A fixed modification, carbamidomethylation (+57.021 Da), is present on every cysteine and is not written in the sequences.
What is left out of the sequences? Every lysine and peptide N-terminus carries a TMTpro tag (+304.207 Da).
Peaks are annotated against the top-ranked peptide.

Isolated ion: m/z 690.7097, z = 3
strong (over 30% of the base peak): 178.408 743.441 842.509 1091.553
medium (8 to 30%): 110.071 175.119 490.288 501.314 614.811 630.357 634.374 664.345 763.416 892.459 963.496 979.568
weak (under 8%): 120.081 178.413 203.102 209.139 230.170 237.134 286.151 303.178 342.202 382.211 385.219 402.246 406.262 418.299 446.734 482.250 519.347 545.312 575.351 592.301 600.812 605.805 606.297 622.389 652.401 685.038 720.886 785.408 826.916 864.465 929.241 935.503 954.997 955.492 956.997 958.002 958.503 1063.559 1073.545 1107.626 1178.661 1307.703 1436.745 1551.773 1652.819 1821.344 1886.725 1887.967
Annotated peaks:
| m/z | ion |
|---|---|
| 175.119 | y1 +R |
| 303.178 | y2 +Q |
| 402.246 | y3 +V |
| 501.314 | y4 +V |
| 630.357 | y5 +E |
| 743.441 | y6 +L |
| 842.509 | y7 +V |
| 979.568 | y8 +H |
| 490.288 | y8^2 |
| 1107.626 | y9 +Q |
| 1178.661 | y10 +A |
| 1307.703 | y11 +E |
| 1436.745 | y12 +E |
| 1551.773 | y13 +D |
| 1652.819 | y14 +T |
| 826.916 | y14^2 |
| 418.299 | b1 +L |
| 519.347 | b2 +T |
| 634.374 | b3 +D |
| 763.416 | b4 +E |
| 892.459 | b5 +E |
| 963.496 | b6 +A |
| 1091.553 | b7 +Q |
| 614.811 | b8^2 +H |
| 664.345 | b9^2 +V |
| 720.886 | b10^2 +L |
| 785.408 | b11^2 +E |
| 286.151 | y2-NH3 |
| 385.219 | y3-NH3 |
| 545.312 | y9-H2O^2 |
| 1073.545 | b7-H2O |
| 605.805 | b8-H2O^2 |
| 606.297 | b8-NH3^2 |
| 864.465 | a5 |
| 935.503 | a6 |
| 1063.559 | a7 |
| 685.038 | prec-NH3^3 |
| 209.139 | int HV-CO |
| 237.134 | int HV |
| 342.202 | int VLE |
| 110.071 | Imm-H |
Sequence: LTDEEAQHVLEVVQR
Confidence in the match: 0.99
Elemental formula: C83[13C]7H149N23[15N]2O30
Monoisotopic mass: 2069.1078 Da
Intensity explained: 71%
Cleavages seen: 14 of 14
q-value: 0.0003
Precursor neutral mass: 2069.107 Da

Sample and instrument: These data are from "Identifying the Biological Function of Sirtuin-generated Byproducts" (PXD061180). Sample species: Homo sapiens. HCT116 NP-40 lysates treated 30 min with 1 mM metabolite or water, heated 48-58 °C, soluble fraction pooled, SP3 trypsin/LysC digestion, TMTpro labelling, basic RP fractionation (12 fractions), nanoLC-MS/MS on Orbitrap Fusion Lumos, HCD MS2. Sample conditions: strain: HCT116; material: cell lysate; extract: soluble fraction after 48-58 °C heat gradient; multiplexed treatments: water control, O-acetyl-ADP-ribose, ADP-ribose, nicotinamide, NAD, AMP (1 mM each). The peptides result from digestion with trypsin. Note that the data were acquired on Orbitrap Fusion Lumos with HCD fragmentation.